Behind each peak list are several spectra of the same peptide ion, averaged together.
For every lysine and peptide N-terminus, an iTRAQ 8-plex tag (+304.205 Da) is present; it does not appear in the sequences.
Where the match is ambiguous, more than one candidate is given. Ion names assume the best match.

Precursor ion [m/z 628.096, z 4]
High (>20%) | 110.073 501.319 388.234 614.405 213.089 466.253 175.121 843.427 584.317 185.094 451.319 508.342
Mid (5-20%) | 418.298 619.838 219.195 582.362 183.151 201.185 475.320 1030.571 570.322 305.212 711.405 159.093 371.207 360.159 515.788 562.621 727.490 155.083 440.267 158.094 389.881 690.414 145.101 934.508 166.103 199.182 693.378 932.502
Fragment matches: y1 +R at 175.121, y4 +GGV at 388.234, y5 +I at 501.319, y6 +I at 614.405, y7 +I at 727.490, b1 +I at 418.298, b2 +G at 475.320, b6++ at 466.253, b7 +V at 1030.571, b7++ at 515.788, b8++ +H at 584.317, b8+++ at 389.881, b9++ +A at 619.838, b10++ +F at 693.378, b14++ at 843.427, b14+++ at 562.621, y1-NH3 at 158.094, y4-NH3 at 371.207, int(GP) at 155.083, imm H at 110.073, cleaved tag at 305.212
Best candidate: IGHGFDVHAFGGEGPIIIGGVR (very high)
Calculated monoisotopic mass: 2508.3544 Da | Backbone bonds with an ion: 13 of 21 | Species: Escherichia coli

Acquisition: Sample from Escherichia coli. These are HCD spectra.